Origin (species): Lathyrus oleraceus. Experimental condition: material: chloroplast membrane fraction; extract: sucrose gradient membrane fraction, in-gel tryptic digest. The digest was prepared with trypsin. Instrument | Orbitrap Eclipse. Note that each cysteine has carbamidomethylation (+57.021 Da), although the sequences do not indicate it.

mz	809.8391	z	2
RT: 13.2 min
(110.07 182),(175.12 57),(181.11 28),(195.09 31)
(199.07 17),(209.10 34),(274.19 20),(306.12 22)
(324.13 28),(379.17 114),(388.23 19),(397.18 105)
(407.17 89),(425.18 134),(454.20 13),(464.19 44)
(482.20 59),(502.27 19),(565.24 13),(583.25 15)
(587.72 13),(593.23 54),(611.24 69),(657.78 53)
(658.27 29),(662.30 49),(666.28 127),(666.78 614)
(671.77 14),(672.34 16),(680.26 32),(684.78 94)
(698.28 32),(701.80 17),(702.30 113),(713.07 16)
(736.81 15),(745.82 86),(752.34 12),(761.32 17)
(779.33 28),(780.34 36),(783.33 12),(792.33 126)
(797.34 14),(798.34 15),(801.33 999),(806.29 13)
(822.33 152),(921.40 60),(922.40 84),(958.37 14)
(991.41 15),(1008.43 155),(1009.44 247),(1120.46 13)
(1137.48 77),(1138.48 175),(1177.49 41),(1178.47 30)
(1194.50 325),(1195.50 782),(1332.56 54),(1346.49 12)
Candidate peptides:
#1 ESAHGESVCCNNVR: 99%
Molecular formula: C61H99N23O25S2
Share of listed intensity explained: 35%
Bonds covered: 12 of 13
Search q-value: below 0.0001
Source protein: Uncharacterized protein (KIW84_053031, A0A9D5AG35)
Location: 189-202
Neutral mass: 1617.664 Da
Annotated peaks: 175.12: y1; 274.19: y2; 388.23: y3; 502.27: y4; 662.30: y5; 822.33: y6; 921.40: y7; 1008.43: y8; 1137.48: y9; 1194.50: y10; 666.28: y11 2+; 701.80: y12 2+; 425.18: b4; 482.20: b5; 611.24: b6; 698.28: b7; 797.34: b8; 991.41: y8-NH3; 199.07: b2-H2O; 407.17: b4-H2O; 464.19: b5-H2O; 593.23: b6-H2O; 680.26: b7-H2O; 779.33: b8-H2O; 397.18: a4; 454.20: a5; 583.25: a6; 181.11: internal AH-CO; 195.09: internal HG; 209.10: internal AH; 306.12: internal HGE-H2O; 324.13: internal HGE; 110.07: imm. H